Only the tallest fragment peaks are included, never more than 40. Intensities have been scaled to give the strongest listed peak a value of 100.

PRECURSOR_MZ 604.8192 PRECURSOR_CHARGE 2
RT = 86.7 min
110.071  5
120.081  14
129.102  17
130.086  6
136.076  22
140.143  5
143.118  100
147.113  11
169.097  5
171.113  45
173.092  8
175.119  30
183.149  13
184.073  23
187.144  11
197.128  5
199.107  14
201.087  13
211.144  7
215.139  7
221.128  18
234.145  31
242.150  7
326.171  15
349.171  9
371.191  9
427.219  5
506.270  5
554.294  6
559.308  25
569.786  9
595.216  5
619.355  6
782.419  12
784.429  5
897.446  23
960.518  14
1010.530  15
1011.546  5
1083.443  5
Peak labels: imm(F) at 120.081, y1 at 175.119, a2 at 221.128, y9(2+) at 554.294, y8 at 960.518
Best hit: TFGMELIEIR - 0.80; else ALANYGLDLMK - 0.05
Precursor neutral mass: 1207.624 Da

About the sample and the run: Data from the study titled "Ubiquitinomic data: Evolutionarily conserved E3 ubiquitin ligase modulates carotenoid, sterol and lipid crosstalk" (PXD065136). The biological material was derived from Phaffia rhodozyma. Sample details: strain: CBS 6938; material: cells; time: 12 h culture; extract: K-ε-GG ubiquitin remnant peptide enrichment. Digested with trypsin. Instrument and fragmentation method: Q Exactive HF-X, HCD.